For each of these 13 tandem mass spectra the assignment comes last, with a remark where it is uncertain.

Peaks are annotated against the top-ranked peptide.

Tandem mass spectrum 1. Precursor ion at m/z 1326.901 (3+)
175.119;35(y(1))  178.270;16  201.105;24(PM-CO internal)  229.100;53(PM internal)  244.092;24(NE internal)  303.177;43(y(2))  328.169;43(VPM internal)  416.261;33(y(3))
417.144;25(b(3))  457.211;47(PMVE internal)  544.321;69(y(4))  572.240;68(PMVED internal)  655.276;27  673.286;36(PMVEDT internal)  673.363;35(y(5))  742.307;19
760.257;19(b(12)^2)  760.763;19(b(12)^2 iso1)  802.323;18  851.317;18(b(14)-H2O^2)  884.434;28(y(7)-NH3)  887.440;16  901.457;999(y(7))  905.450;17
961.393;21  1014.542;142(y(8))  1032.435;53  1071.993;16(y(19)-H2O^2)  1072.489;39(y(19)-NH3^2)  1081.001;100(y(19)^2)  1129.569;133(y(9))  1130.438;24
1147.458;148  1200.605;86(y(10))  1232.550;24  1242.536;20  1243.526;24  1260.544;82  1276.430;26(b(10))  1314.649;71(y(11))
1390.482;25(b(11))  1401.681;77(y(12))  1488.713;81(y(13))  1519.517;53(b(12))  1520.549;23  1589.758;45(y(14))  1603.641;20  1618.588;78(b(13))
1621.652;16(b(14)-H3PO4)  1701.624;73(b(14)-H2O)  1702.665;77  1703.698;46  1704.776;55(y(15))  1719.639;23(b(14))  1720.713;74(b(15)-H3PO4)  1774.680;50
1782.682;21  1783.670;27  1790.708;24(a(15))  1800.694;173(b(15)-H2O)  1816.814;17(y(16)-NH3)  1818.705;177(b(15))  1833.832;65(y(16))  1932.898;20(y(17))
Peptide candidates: {"[Acetyl]-MNESENS[Phospho]PQHNEVTVPMVEDTSSNADIPMEQIQR": 0.90, "[Acetyl]-MNES[Phospho]ENSPQHNEVTVPMVEDTSSNADIPMEQIQR": 0.10}
Localization is not certain.
Formula: C158H253N46O66PS3 | Share of listed intensity explained: 81% | Bonds covered: 23 of 33

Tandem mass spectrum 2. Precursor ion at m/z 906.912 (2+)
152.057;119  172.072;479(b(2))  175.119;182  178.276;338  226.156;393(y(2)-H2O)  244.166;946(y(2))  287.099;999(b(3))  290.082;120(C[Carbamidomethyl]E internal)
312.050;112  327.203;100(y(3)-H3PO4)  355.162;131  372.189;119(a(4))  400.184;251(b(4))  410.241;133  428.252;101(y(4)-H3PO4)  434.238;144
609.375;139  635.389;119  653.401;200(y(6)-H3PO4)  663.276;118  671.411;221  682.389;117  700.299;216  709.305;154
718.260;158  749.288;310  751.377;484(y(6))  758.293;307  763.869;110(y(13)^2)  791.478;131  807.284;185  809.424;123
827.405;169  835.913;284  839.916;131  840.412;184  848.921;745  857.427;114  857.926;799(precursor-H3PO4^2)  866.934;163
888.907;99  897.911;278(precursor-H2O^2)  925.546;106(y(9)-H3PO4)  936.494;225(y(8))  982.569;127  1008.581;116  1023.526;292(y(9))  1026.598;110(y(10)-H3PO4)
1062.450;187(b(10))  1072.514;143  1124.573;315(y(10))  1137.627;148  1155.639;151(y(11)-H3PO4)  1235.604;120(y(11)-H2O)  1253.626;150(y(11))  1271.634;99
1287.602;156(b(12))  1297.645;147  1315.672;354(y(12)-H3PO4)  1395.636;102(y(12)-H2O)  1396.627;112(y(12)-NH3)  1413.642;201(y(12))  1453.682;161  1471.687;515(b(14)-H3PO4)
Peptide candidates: {"NGDIC[Carbamidomethyl]ETSGKPKTT[Phospho]PK": 0.99}
Formula: C71H122N21O30PS | Share of listed intensity explained: 57% | Bonds covered: 10 of 15

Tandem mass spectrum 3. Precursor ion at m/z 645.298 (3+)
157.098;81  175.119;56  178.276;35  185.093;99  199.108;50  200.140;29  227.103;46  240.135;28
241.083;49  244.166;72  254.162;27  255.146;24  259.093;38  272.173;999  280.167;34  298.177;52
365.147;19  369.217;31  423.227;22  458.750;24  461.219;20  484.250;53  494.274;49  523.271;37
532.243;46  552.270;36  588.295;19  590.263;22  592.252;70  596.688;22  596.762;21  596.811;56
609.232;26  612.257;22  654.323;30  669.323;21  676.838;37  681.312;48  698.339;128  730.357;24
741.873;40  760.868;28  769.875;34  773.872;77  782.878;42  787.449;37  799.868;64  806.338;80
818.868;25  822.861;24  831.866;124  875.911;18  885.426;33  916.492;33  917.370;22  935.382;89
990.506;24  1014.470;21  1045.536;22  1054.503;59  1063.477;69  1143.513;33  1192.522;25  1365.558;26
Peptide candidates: no peptide assigned

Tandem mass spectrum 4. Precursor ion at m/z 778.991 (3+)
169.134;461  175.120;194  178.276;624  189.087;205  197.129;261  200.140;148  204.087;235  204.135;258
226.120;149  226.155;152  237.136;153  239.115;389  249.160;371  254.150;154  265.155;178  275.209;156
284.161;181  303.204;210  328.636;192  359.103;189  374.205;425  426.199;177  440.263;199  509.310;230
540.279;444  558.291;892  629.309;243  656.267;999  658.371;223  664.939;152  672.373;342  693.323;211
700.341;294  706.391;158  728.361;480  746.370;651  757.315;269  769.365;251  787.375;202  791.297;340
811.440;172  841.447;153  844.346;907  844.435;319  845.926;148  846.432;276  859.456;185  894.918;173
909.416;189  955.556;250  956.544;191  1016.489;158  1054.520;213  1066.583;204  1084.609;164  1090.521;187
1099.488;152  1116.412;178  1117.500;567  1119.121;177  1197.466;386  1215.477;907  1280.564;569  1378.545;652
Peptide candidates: unassigned

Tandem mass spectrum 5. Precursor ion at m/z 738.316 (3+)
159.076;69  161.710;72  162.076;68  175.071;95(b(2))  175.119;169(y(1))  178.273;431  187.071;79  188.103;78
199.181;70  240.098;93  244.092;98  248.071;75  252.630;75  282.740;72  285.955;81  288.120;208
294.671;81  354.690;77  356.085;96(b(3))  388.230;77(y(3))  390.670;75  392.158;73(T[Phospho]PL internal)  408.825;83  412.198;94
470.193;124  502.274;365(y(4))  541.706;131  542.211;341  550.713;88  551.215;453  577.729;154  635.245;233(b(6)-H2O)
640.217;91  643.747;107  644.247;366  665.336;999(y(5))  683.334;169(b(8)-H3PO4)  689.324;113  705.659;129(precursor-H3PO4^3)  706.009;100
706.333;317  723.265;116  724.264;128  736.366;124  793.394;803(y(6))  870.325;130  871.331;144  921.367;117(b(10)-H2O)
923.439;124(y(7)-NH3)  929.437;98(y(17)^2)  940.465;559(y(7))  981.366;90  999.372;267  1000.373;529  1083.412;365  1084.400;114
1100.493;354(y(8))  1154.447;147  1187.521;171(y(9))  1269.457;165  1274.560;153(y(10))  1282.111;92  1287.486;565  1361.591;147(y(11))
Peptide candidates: {"SST[Phospho]PLSGAASSSC[Carbamidomethyl]FQYNNVR": 0.70, "S[Phospho]STPLSGAASSSC[Carbamidomethyl]FQYNNVR": 0.15, "SS[Phospho]TPLSGAASSSC[Carbamidomethyl]FQYNNVR": 0.10}
Localization is not certain.

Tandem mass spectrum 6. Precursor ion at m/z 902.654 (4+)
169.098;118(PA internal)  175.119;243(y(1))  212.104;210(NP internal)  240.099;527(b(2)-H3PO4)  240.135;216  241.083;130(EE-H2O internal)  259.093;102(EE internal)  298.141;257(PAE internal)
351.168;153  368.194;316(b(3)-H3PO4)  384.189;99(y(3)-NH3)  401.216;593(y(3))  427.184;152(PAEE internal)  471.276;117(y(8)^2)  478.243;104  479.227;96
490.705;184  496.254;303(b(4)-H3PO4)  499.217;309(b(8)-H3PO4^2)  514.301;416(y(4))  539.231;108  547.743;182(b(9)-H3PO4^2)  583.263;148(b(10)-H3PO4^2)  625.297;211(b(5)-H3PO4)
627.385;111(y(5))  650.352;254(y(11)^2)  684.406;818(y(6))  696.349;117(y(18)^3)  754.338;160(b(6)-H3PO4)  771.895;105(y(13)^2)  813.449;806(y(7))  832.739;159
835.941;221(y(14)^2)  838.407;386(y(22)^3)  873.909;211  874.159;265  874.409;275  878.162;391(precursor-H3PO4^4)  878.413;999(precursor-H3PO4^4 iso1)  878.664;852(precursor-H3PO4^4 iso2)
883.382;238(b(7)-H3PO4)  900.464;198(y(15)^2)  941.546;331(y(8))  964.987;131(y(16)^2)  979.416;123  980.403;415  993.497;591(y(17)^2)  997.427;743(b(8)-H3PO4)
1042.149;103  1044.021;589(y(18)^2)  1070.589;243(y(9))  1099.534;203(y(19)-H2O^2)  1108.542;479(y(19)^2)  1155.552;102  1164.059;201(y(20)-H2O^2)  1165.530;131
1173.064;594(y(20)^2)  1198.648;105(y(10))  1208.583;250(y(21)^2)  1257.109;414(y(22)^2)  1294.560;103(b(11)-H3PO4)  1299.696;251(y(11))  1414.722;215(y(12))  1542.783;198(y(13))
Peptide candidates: {"[Acetyl]-S[Phospho]QKQEEENPAEETGEEKQDTQEKEGILPER": 0.99}
Formula: C144H232N41O65P | Share of listed intensity explained: 86% | Bonds covered: 21 of 29

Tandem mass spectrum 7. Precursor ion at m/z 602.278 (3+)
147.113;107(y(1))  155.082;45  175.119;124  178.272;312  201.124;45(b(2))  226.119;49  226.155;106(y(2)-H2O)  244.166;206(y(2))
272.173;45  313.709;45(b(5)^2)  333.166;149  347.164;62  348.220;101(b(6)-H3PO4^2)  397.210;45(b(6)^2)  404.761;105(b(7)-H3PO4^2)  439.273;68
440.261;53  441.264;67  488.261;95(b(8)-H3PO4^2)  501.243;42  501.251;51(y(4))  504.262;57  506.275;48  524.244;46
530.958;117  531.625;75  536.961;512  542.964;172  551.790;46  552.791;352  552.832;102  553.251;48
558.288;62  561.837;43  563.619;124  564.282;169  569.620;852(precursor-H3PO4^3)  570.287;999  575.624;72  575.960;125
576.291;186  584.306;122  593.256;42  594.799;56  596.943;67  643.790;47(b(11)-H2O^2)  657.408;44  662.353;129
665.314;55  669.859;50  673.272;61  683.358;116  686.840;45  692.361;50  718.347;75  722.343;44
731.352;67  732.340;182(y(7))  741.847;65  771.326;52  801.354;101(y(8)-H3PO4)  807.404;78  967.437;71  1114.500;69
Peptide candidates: {"LSLRRS[Phospho]LS[Phospho]GSSPC[Carbamidomethyl]PK": 0.70, "LSLRRS[Phospho]LSGSS[Phospho]PC[Carbamidomethyl]PK": 0.15, "LSLRRS[Phospho]LSGS[Phospho]SPC[Carbamidomethyl]PK": 0.05}
Localization is not certain.

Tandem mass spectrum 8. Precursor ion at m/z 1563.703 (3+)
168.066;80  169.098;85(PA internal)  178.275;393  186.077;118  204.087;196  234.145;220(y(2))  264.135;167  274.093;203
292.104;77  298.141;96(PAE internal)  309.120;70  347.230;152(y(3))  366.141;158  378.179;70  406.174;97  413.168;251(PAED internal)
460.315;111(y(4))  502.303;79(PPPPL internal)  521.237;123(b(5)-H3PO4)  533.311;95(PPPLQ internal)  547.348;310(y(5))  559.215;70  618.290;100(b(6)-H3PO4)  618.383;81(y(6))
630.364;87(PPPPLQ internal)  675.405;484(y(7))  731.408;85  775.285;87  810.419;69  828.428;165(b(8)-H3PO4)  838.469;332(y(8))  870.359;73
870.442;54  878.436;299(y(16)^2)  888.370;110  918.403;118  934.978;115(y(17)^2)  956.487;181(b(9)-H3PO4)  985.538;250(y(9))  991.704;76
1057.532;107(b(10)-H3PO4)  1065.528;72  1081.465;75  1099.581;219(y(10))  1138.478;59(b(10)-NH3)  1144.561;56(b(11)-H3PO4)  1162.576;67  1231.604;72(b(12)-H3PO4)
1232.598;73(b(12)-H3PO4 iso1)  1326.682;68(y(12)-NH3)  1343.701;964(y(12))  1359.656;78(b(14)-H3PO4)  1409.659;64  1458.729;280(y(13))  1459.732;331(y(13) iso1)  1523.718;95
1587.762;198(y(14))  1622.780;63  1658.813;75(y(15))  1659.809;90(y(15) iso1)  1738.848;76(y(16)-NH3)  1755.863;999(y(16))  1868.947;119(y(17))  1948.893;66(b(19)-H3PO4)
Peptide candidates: {"EQS[Phospho]PPPPLQTSSGAEVM[Oxidation]DVGSGGDGQSELPAEDPFNFYGASLLSK": 0.60, "EQSPPPPLQTSSGAEVM[Oxidation]DVGSGGDGQS[Phospho]ELPAEDPFNFYGASLLSK": 0.15, "EQSPPPPLQTSSGAEVM[Oxidation]DVGS[Phospho]GGDGQSELPAEDPFNFYGASLLSK": 0.15, "EQSPPPPLQTSS[Phospho]GAEVM[Oxidation]DVGSGGDGQSELPAEDPFNFYGASLLSK": 0.05}
Localization is not certain.

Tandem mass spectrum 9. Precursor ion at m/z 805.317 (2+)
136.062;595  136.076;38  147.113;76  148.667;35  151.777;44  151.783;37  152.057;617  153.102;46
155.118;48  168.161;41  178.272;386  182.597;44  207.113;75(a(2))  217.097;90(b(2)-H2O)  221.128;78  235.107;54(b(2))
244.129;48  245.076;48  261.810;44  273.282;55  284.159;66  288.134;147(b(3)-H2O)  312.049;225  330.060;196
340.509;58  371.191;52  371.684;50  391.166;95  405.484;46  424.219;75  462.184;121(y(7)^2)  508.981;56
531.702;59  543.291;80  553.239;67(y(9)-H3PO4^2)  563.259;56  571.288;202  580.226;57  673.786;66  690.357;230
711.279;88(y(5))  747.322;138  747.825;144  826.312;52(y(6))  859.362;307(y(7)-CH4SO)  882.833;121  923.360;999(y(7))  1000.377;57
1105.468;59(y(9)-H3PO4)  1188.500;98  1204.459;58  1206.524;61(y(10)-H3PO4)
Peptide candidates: {"FSATS[Phospho]LPDMM[Oxidation]EER": 0.75, "FSATS[Phospho]LPDM[Oxidation]MEER": 0.15}
Localization is not certain.

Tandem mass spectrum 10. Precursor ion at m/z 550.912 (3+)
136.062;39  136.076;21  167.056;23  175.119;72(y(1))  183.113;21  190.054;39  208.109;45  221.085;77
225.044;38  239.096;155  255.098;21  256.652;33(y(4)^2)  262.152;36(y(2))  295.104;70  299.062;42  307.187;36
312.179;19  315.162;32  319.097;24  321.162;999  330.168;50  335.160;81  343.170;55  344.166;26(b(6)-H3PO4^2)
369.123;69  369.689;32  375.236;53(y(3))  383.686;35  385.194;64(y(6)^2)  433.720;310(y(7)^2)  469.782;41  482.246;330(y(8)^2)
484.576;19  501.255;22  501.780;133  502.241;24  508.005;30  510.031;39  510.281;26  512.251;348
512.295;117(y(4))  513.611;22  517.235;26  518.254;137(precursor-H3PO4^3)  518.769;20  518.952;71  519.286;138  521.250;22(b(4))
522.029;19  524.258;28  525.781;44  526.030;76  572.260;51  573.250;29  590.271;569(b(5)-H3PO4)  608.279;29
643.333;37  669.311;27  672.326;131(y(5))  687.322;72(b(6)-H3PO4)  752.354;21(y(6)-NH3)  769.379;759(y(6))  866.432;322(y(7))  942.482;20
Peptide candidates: {"RNYSS[Phospho]PPPC[Carbamidomethyl]HLSR": 0.95}
Formula: C66H104N23O23PS | Share of listed intensity explained: 48% | Bonds covered: 9 of 12

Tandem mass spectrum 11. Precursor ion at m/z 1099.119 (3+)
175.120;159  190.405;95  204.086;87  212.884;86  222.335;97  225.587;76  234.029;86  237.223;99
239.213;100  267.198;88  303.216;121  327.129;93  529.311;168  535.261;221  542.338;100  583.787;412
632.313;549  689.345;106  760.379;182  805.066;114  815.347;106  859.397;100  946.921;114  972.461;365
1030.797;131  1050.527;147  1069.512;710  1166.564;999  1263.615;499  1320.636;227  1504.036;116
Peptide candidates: unidentified

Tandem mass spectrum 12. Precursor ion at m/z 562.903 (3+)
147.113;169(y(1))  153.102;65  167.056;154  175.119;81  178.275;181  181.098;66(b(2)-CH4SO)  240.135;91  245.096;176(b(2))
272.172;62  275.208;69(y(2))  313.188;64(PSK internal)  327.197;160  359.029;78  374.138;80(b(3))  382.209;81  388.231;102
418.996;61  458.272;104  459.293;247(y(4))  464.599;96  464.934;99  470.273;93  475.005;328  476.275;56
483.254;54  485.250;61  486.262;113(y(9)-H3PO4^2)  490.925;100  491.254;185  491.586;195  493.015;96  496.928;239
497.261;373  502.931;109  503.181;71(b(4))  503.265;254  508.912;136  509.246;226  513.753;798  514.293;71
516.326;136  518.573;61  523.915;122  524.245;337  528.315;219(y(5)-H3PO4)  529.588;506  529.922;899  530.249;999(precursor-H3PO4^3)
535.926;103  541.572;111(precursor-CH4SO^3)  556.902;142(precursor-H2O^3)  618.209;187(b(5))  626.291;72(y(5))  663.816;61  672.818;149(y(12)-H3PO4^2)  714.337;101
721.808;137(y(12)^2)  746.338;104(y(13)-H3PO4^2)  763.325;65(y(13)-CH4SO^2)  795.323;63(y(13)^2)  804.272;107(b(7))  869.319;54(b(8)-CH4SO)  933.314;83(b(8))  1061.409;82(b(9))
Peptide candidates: {"PM[Oxidation]EEDGEEKS[Phospho]PSKK": 0.98}
Formula: C65H108N17O31PS | Share of listed intensity explained: 34% | Bonds covered: 11 of 13

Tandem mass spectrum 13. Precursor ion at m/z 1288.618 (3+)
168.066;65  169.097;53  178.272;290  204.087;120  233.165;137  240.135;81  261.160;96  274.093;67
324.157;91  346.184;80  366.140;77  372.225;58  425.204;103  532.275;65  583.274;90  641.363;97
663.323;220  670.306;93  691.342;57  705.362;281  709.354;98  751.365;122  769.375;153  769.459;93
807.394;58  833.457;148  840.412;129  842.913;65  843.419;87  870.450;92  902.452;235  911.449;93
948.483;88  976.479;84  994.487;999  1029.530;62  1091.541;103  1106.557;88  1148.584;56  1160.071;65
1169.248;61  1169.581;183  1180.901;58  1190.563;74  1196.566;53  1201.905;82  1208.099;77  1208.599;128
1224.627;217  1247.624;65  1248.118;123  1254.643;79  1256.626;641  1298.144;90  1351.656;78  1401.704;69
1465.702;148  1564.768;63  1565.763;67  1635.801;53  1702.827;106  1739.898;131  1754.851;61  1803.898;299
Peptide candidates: no confident match

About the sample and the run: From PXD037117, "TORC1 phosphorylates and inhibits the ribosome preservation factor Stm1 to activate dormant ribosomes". Species in the dataset: Saccharomyces cerevisiae and Homo sapiens. The instrument in this experiment was Orbitrap Fusion Lumos.